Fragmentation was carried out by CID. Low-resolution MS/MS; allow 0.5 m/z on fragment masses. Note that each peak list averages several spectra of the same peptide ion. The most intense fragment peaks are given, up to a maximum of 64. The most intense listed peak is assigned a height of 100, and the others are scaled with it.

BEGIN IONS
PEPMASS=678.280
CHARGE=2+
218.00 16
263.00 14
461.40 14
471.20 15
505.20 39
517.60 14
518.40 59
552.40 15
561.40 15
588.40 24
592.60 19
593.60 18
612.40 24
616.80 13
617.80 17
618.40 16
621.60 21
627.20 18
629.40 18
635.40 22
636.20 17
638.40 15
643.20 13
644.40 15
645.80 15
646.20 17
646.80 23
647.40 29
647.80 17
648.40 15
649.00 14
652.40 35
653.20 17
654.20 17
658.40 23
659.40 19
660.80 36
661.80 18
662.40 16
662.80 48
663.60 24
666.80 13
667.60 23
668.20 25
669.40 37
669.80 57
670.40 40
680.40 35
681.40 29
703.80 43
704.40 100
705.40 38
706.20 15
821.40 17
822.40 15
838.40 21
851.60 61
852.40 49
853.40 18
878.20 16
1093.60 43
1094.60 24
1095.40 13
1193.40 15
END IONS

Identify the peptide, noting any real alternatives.
DM[+15.9949]NQFGEGDQAK 99%

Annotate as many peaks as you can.
704.40 y7, 851.60 y8, 518.40 y5, 1093.60 y10, 505.20 b4, 705.40 y7 13C, 669.40 p-H2O^2, 652.40 b5, 647.40 y6, 1094.60 y10 13C, 635.40 b5-NH3, 838.40 b7, 629.40 y6-H2O, 821.40 b7-NH3, 218.00 y2, 461.40 y4, 263.00 b2